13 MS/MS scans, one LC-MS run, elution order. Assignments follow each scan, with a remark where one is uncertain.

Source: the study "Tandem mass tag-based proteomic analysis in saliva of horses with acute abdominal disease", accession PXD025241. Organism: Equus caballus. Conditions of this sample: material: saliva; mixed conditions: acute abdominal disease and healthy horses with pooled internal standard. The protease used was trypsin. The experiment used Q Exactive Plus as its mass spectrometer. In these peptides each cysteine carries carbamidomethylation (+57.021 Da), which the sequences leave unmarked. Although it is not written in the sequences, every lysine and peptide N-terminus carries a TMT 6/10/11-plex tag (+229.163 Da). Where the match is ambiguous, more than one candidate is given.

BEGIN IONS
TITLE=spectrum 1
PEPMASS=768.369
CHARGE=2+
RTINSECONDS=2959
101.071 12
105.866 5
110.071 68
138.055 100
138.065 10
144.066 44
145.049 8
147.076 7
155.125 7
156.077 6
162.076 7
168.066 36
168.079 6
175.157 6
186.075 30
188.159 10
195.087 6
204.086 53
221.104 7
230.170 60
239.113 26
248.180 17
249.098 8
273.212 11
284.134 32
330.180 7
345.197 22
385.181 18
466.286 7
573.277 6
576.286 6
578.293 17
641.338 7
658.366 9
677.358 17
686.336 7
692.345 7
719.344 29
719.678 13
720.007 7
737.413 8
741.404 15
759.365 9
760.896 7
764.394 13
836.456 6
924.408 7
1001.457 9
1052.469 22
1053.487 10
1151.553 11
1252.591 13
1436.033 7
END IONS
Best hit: SSSSVSCQVTHQ - 0.99
Organism: Equus caballus | Order not fixed by the main ion series: S1-S4
Annotated peaks:
m/z 110.071: immonium H
m/z 230.170: intact tag
m/z 284.134: y2
m/z 1052.469: b8
m/z 385.181: y3
m/z 677.358: b5
m/z 578.293: b4
m/z 764.394: b6
m/z 1252.591: b10
m/z 101.071: immonium Q
m/z 1151.553: b9
m/z 759.365: prec-18^2
m/z 147.076: y1
m/z 686.336: b11-18^2
m/z 924.408: b7

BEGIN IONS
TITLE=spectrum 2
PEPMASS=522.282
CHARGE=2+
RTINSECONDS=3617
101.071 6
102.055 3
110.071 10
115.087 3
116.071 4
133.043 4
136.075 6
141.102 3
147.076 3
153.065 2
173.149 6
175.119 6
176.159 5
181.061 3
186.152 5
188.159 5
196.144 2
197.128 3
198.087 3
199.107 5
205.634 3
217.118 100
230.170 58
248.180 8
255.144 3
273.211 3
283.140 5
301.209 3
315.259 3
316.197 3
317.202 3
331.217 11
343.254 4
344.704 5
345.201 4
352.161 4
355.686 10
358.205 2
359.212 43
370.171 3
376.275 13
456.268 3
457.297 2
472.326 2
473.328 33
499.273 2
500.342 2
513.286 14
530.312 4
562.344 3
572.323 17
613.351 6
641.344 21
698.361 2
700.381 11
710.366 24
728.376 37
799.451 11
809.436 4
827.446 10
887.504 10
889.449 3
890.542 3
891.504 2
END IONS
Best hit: EPGQSVPT - 0.98
Order not fixed by the main ion series: P7-T8
Annotated peaks:
m/z 217.118: y2
m/z 230.170: intact tag
m/z 359.212: b1
m/z 728.376: b5
m/z 710.366: b5-18
m/z 641.344: b4
m/z 513.286: b3
m/z 799.451: a6
m/z 331.217: a1
m/z 700.381: a5
m/z 827.446: b6
m/z 613.351: a4
m/z 101.071: immonium Q
m/z 199.107: y2-18
m/z 283.140: internal PGQ
m/z 809.436: b6-18
m/z 370.171: internal PGQS
m/z 197.128: internal VP
m/z 102.055: y1-18
m/z 456.268: b2

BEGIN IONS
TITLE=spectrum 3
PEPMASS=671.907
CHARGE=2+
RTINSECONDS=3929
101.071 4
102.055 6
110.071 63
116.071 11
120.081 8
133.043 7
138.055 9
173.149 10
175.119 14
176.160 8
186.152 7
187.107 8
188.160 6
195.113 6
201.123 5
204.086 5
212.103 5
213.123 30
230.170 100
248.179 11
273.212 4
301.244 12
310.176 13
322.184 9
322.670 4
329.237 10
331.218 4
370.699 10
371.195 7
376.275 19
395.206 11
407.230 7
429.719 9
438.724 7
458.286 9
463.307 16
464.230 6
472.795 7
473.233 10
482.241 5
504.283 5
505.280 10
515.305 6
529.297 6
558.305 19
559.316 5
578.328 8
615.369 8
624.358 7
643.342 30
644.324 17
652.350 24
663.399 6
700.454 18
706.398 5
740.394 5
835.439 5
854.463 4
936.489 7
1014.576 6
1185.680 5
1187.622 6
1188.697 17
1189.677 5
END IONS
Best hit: VEGQPNLK - 0.80
Annotated peaks:
m/z 230.170: intact tag
m/z 376.275: y1
m/z 700.454: y4
m/z 301.244: a1
m/z 329.237: b1
m/z 458.286: b2
m/z 1014.576: y7
m/z 102.055: immonium E
m/z 515.305: b3
m/z 663.399: prec-17^2
m/z 101.071: immonium Q
m/z 854.463: b6

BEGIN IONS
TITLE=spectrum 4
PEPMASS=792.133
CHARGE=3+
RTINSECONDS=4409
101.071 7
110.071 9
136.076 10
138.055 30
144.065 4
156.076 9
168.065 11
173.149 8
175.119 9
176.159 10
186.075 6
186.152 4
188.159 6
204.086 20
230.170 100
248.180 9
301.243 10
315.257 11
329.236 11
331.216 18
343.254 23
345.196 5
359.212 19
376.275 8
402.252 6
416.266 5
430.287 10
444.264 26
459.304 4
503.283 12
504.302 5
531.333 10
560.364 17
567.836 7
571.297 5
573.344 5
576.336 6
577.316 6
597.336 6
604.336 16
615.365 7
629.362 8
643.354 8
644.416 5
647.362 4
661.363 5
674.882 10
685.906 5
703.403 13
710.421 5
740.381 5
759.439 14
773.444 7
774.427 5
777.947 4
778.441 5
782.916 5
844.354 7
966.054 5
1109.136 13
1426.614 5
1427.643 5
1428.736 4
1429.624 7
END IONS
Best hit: VN(deam)GAAISQGVQTTKPSK - 0.50
Annotated peaks:
m/z 230.170: intact tag
m/z 444.264: b2
m/z 560.364: y3
m/z 329.236: b1
m/z 301.243: a1
m/z 643.354: b5
m/z 376.275: y1
m/z 615.365: a5
m/z 101.071: immonium Q
m/z 966.054: y15^2
m/z 416.266: a2
m/z 459.304: y4^2

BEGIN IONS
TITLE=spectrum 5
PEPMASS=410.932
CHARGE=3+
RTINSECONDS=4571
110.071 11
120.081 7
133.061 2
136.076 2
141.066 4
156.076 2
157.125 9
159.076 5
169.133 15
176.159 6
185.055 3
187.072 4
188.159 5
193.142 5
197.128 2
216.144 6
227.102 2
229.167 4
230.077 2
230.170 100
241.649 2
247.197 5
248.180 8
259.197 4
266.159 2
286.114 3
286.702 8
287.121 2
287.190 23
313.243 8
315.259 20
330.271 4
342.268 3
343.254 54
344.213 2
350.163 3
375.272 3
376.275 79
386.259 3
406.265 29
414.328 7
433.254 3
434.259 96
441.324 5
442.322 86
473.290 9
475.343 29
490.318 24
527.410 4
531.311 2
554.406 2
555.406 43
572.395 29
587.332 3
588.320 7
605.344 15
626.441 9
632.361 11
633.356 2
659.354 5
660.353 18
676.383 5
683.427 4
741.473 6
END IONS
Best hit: IVLADNK - 0.99
Order not fixed by the main ion series: none
Annotated peaks:
m/z 230.170: intact tag
m/z 442.322: b2
m/z 376.275: y1
m/z 343.254: b1
m/z 555.406: b3
m/z 490.318: y2
m/z 315.259: a1
m/z 605.344: y3
m/z 626.441: b4
m/z 473.290: y2-17
m/z 588.320: y3-17
m/z 414.328: a2
m/z 741.473: b5
m/z 659.354: y4-17
m/z 676.383: y4
m/z 159.076: internal AD-28
m/z 527.410: a3
m/z 187.072: internal AD
m/z 587.332: y3-18
m/z 230.077: internal DN

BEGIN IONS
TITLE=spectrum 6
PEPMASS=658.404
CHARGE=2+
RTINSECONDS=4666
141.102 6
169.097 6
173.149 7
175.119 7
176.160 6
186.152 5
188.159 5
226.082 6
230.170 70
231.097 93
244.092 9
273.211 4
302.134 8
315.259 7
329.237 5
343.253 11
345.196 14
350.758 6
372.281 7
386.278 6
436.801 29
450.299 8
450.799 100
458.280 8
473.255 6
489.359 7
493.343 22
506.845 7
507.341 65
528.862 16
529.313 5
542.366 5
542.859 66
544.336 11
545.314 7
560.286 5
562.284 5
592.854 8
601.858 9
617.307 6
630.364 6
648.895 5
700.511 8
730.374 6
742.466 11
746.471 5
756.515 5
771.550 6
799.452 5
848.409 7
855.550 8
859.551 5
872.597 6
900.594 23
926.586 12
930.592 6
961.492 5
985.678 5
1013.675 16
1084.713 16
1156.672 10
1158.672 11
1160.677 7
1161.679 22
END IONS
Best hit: DQSGPIKL - 0.80
Annotated peaks:
m/z 230.170: intact tag
m/z 345.196: b1
m/z 592.854: b7^2
m/z 489.359: y2
m/z 617.307: b4
m/z 473.255: b2
m/z 756.515: y5
m/z 560.286: b3

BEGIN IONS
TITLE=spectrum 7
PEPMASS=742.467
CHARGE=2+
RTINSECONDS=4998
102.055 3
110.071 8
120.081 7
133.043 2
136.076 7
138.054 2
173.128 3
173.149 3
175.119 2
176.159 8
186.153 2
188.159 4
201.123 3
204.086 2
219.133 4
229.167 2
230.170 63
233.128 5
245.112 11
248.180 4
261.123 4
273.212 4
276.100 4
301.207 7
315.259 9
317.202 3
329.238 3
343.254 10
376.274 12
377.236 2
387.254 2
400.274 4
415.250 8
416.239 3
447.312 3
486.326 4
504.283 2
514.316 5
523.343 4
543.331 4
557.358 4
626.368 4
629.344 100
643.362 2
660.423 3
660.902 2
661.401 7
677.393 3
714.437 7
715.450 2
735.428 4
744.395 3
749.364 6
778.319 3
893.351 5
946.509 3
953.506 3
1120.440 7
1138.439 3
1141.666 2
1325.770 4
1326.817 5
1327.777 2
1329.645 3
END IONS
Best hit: LGPEVVNVAK - 0.80
Annotated peaks:
m/z 230.170: intact tag
m/z 376.274: y1
m/z 343.254: b1
m/z 315.259: a1
m/z 400.274: b2
m/z 626.368: b4
m/z 447.312: y2
m/z 660.423: y4
m/z 102.055: immonium E
m/z 1141.666: y9

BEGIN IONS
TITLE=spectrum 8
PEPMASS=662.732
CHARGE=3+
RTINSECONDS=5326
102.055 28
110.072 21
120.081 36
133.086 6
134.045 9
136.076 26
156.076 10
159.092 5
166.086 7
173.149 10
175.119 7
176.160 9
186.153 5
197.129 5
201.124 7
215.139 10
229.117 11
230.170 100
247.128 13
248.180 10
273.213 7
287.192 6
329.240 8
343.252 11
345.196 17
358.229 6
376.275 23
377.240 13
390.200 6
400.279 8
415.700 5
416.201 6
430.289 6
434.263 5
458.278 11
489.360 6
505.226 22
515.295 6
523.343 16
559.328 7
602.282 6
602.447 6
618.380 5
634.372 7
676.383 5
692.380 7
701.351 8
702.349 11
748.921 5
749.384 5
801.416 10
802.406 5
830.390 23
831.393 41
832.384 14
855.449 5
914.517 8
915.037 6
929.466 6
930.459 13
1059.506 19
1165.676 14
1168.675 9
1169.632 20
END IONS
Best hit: KIAGCEHELLK at M+1 - 0.45
Annotated peaks:
m/z 230.170: intact tag
m/z 102.055: immonium E
m/z 376.275: y1
m/z 110.072: immonium H
m/z 559.328: b6^2
m/z 692.380: b8^2
m/z 602.447: y3
m/z 489.360: y2
m/z 748.921: b9^2

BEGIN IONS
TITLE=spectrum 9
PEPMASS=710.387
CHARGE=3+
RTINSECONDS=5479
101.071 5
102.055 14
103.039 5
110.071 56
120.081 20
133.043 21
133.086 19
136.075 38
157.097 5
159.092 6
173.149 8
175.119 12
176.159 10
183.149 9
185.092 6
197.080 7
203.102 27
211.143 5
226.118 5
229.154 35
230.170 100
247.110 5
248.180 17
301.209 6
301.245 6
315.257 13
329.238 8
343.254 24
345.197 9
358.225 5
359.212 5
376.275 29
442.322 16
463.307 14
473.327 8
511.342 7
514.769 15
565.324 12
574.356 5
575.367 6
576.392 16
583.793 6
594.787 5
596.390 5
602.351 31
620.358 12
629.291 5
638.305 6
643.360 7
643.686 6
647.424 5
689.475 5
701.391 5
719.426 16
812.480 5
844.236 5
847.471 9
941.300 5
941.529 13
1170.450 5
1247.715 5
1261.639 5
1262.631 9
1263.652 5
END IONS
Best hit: LYNVHGDCSYILSK at M+2 - 0.99
Organism: Equus caballus | Order not fixed by the main ion series: Y2-N3, H5-D7
Annotated peaks:
m/z 230.170: intact tag
m/z 110.071: immonium H
m/z 136.075: immonium Y
m/z 602.351: b3-18
m/z 376.275: y1
m/z 343.254: b1
m/z 133.043: immonium C(cam)
m/z 576.392: y3
m/z 719.426: b4
m/z 514.769: b7^2
m/z 463.307: y2
m/z 315.257: a1
m/z 620.358: b3
m/z 638.305: b9^2
m/z 689.475: y4
m/z 629.291: b9-18^2
m/z 594.787: b8^2

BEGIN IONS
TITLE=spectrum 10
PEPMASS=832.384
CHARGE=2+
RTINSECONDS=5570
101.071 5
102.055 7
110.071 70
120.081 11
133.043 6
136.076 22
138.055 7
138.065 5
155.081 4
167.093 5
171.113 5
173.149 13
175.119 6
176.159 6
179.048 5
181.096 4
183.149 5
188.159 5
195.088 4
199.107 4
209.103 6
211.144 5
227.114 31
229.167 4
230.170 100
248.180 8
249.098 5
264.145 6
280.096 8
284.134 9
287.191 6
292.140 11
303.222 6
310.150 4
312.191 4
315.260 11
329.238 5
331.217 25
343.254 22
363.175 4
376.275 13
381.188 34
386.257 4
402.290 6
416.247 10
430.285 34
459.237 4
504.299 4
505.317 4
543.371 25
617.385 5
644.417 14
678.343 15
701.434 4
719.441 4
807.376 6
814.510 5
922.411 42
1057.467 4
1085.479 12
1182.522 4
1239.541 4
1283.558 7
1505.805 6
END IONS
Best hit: WFDEDYPTPGHA - 0.99
Organism: Equus caballus | Order not fixed by the main ion series: F2-D3, H11-A12
Annotated peaks:
m/z 230.170: intact tag
m/z 110.071: immonium H
m/z 922.411: b5
m/z 381.188: y4
m/z 227.114: y2
m/z 136.076: immonium Y
m/z 678.343: b3
m/z 1085.479: b6
m/z 292.140: internal PGH
m/z 120.081: immonium F
m/z 416.247: b1
m/z 284.134: y3
m/z 102.055: immonium E
m/z 1283.558: b8
m/z 209.103: y2-18
m/z 807.376: b4
m/z 363.175: y4-18
m/z 1182.522: b7

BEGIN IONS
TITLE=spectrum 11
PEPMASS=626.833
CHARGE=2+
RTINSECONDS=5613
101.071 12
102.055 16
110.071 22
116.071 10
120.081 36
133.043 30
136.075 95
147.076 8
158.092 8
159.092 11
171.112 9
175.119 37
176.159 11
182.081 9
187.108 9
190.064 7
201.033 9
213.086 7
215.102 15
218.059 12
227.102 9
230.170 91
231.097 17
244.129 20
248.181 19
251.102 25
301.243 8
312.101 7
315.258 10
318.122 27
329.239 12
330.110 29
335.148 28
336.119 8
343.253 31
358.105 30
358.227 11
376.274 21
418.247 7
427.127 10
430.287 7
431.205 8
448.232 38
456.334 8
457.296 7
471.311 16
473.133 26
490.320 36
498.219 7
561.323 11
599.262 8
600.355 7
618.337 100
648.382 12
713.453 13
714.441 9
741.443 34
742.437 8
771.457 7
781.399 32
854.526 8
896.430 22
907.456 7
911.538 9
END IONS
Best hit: VQNGLLGCY - 0.70
Annotated peaks:
m/z 136.075: immonium Y
m/z 230.170: intact tag
m/z 741.443: b5
m/z 133.043: immonium C(cam)
m/z 713.453: a5
m/z 329.239: b1
m/z 101.071: immonium Q
m/z 182.081: y1
m/z 911.538: b7
m/z 854.526: b6
m/z 301.243: a1
m/z 457.296: b2

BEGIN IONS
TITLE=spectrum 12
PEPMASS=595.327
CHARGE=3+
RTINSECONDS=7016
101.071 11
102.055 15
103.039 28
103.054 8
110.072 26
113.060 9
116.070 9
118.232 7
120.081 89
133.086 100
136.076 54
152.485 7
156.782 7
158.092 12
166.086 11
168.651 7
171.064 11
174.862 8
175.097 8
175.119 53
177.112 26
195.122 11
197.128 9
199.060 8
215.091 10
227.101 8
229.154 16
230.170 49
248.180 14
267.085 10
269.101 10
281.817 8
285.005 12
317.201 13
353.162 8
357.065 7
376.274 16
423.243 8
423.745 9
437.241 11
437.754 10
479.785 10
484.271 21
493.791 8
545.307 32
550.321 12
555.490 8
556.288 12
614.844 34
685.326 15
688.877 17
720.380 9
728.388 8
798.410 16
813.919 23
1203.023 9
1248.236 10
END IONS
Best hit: DRPFQLLEFYAR - 0.99
Order not fixed by the main ion series: R2-Q5, F9-A11
Annotated peaks:
m/z 120.081: immonium F
m/z 136.076: immonium Y
m/z 175.119: y1
m/z 230.170: intact tag
m/z 614.844: b8^2
m/z 484.271: b2-17
m/z 798.410: y6
m/z 102.055: immonium E
m/z 685.326: y5
m/z 317.201: a1
m/z 556.288: y4
m/z 550.321: b7^2
m/z 158.092: y1-17
m/z 437.241: b5^2
m/z 101.071: immonium Q
m/z 720.380: y11^2
m/z 493.791: b6^2
m/z 728.388: b4-17

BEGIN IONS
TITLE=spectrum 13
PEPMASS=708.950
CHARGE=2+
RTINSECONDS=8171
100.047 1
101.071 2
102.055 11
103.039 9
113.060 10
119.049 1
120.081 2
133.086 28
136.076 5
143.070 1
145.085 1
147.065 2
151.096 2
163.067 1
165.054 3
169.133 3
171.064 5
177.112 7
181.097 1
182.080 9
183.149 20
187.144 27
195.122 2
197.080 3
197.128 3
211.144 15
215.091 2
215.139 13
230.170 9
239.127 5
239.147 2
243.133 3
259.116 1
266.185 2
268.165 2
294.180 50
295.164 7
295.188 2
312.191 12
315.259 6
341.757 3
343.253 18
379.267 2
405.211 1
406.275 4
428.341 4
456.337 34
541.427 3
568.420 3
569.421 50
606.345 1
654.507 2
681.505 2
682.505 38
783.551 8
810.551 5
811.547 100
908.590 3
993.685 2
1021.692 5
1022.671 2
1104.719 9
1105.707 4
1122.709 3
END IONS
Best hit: LLILEPLTLY - 0.99
Order not fixed by the main ion series: P6-L7
Annotated peaks:
m/z 811.547: b5
m/z 294.180: internal PLT-18
m/z 569.421: b3
m/z 682.505: b4
m/z 456.337: b2
m/z 187.144: internal LT-28
m/z 183.149: internal PL-28
m/z 343.253: b1
m/z 211.144: internal PL
m/z 215.139: internal LT
m/z 312.191: internal PLT
m/z 102.055: immonium E
m/z 182.080: y1
m/z 230.170: intact tag
m/z 1104.719: b8-18
m/z 783.551: a5
m/z 295.164: y2
m/z 315.259: a1
m/z 1021.692: b7
m/z 136.076: immonium Y
m/z 428.341: a2
m/z 541.427: a3
m/z 197.128: internal LT-18
m/z 243.133: internal LE
m/z 654.507: a4
m/z 993.685: a7
m/z 606.345: y5